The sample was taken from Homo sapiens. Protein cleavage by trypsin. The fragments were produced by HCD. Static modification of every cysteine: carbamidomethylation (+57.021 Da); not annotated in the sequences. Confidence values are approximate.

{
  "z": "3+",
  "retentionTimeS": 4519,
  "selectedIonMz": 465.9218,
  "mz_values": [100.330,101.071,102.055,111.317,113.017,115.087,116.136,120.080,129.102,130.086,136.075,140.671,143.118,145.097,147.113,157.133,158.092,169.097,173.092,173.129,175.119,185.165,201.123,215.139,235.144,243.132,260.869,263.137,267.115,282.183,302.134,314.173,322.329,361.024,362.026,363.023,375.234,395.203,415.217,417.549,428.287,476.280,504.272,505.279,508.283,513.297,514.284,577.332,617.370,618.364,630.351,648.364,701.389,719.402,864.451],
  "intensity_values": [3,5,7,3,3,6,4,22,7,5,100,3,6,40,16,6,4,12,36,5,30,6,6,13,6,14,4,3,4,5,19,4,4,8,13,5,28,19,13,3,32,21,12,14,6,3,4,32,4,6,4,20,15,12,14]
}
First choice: TAEIVYAATTSLR
Estimated confidence: 99%
PTMs: none; Monoisotopic mass: 1394.7405 Da; Precursor error: +2.2 ppm; Share of listed intensity explained: 64%; From protein: Dual E2 ubiquitin-conjugating enzyme/E3 ubiquitin-protein ligase BIRC6 (BIRC6, Q9NR09); Measured neutral mass: 1394.744 Da; Residues the ladder does not order: T1-A2, S11-L12
Assignments: {"102.055": "immonium E", "136.075": "immonium Y", "145.097": "a2", "158.092": "y1-NH3", "173.092": "b2", "173.129": "int SL-CO", "175.119": "y1", "201.123": "int SL", "215.139": "int EI-CO", "235.144": "int VY-CO", "243.132": "int EI", "263.137": "int VY", "302.134": "b3", "314.173": "int AEI", "375.234": "y3", "415.217": "b4", "476.280": "y4", "514.284": "b5", "577.332": "y5", "630.351": "y6-H2O", "648.364": "y6", "701.389": "y7-H2O", "719.402": "y7", "864.451": "y8-H2O"}